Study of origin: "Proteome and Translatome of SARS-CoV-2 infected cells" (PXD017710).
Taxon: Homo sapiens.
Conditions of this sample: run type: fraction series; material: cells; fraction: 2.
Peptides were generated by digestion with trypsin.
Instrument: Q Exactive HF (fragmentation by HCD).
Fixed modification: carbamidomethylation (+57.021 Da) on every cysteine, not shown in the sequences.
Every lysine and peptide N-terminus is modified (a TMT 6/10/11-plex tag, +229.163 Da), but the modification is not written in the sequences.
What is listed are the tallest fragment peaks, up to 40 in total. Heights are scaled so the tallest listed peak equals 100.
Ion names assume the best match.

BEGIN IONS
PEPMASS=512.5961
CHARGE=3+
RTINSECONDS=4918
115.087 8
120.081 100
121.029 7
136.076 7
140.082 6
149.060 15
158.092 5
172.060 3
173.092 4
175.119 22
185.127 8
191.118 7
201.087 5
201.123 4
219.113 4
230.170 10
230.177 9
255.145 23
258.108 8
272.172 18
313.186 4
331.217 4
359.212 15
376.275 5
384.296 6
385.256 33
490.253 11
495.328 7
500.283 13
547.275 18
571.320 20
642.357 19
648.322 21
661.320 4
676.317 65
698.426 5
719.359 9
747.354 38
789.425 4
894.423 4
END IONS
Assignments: 175.119 = y1 +R, 272.172 = y2 +P, 385.256 = y3 +I, 500.283 = y4 +D, 571.320 = y5 +A, 642.357 = y6 +A, 789.425 = y7 +F, 359.212 = b1 +E, 490.253 = b2 +M, 547.275 = b3 +G, 676.317 = b4 +E, 747.354 = b5 +A, 894.423 = b6 +F, 158.092 = y1-NH3, 255.145 = y2-NH3, 331.217 = a1, 648.322 = a4, 719.359 = a5, 173.092 = internal EA-CO, 191.118 = internal AF-CO, 201.087 = internal EA, 219.113 = internal AF, 258.108 = internal GEA, 120.081 = imm(F), 230.170 = whole tag
ID: EMGEAFAADIPR
Probability correct: 0.99
Alternative assignments: n/a
Modifications: only the fixed ones; Precursor error: +0.8 ppm; Cleavages seen: 11 of 11; Protein match: AP-2 complex subunit alpha-1 (AP2A1, O95782); Position in protein: 142-153; Stretches of unproven order: none